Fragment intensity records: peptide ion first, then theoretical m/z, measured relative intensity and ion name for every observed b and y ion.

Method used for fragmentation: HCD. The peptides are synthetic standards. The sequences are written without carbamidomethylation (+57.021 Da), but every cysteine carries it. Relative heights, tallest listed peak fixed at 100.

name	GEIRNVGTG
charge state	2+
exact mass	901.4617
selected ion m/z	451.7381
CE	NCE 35
MZ              norm. int. %    ion
177.0870        46              y2
187.0713        29              b2
234.1084        7               y3
335.1876        3               b6++
456.2565        31              b4
570.2994        87              b5
603.3209        22              y6
669.3679        42              b6
716.4050        37              y7
726.3893        100             b7
$$$$

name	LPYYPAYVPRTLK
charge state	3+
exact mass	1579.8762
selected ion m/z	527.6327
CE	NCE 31
MZ              norm. int. %    ion
147.1128        10              y1
211.1441        12              b2
260.1969        4               y2
307.7029        10              y5++
374.2074        5               b3
438.7687        3               y7++
474.2873        3               y8++
517.3456        2               y4
522.8137        100             y9++
537.2708        7               b4
604.3453        41              y10++
614.3984        74              y5
661.3506        3               b11++
685.8770        9               y11++
705.3607        11              b6
713.4669        14              y6
734.4034        16              y12++
868.4240        4               b7
876.5302        22              y7
947.5673        16              y8
1044.6200       43              y9
1207.6833       5               y10
$$$$

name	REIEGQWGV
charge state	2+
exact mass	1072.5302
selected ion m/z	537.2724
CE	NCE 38
MZ              norm. int. %    ion
118.0863        20              y1
175.1077        28              y2
286.1510        6               b2
293.1532        1               b5++
361.1870        5               y3
399.2350        12              b3
450.2221        2               b7++
478.7329        2               b8++
528.2776        26              b4
585.2991        31              b5
713.3577        100             b6
899.4370        9               b7
956.4584        12              b8
$$$$

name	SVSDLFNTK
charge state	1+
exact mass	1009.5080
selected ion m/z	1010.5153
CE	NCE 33
MZ              norm. int. %    ion
147.1128        18              y1
187.1077        74              b2
248.1605        45              y2
274.1397        8               b3
362.2034        100             y3
389.1667        97              b4
502.2508        39              b5
509.2718        93              y4
622.3559        47              y5
649.3192        8               b6
737.3828        11              y6
763.3621        5               b7
824.4149        30              y7
864.4098        6               b8
$$$$